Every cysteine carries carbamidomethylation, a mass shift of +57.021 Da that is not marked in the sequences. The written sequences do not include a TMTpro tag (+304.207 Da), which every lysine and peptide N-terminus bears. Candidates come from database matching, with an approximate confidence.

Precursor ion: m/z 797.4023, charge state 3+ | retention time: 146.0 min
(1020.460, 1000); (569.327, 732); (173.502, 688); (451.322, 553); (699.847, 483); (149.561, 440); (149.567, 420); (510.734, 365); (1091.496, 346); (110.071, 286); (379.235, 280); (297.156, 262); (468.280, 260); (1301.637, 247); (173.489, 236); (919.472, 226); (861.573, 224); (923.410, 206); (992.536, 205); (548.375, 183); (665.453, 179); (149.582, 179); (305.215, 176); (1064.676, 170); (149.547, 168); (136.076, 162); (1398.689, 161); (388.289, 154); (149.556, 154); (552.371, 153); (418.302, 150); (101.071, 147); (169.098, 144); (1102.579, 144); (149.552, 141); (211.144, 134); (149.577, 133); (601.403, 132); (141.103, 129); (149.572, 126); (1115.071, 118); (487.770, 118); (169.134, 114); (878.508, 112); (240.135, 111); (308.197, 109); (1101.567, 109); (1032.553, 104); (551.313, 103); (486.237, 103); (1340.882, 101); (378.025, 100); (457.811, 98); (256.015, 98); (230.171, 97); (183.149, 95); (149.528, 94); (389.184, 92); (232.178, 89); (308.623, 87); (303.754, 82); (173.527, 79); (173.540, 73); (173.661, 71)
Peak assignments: 923.410: y7 | 1020.460: y8 +P | 510.734: y8^2 | 1091.496: y9 +A | 1301.637: y11 +PI | 1398.689: y12 +P | 699.847: y12^2 | 468.280: b1 +Y | 569.327: b2 +T | 992.536: b6 | 551.313: b2-H2O | 308.197: internal PPI | 379.235: internal PPIA | 389.184: internal PYQ | 486.237: internal PPYQ | 101.071: imm(Q) | 136.076: imm(Y) | 305.215: cleaved tag
Plausible peptides:
  YTPPTQPPIAPPYQEACR (fairly high, 90%)
Mods: only the fixed ones
Elemental formula: C102[13C]7H165N25[15N]2O31S
Error: -8.8 ppm
Explained intensity: 40%
From protein: tRNA (cytidine(32)/guanosine(34)-2'-O)-methyltransferase (Ftsj1, Q8CBC7)
Taxon: Mus musculus

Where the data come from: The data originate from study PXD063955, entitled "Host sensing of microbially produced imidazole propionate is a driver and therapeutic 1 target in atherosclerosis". The sample was obtained from Mus musculus. The digesting enzyme was trypsin. Recorded with HCD fragmentation (instrument: Orbitrap Fusion).